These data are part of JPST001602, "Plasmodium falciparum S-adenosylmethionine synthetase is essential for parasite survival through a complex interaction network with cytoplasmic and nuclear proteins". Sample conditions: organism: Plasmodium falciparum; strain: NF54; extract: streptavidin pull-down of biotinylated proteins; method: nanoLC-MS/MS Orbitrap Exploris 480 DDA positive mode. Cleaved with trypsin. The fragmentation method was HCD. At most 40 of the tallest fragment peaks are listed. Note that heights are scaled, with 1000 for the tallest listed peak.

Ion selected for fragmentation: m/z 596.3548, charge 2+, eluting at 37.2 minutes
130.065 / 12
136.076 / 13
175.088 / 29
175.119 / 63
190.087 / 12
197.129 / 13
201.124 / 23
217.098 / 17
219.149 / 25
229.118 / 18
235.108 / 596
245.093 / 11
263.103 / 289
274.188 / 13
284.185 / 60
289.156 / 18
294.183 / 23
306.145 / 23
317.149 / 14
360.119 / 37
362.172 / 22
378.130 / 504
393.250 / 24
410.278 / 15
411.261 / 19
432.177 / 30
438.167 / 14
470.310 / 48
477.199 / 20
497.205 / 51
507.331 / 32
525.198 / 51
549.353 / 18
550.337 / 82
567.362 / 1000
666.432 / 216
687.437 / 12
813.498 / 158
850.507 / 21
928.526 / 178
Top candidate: DLIYLGITGVK
Estimated probability: 0.70
Close rivals: another sequence or form (0.30)
Matched peaks: {"136.076": "imm(Y)", "201.124": "a2+", "229.118": "b2+", "687.437": "y7+", "850.507": "y8+", "928.526": "b9-H2O+"}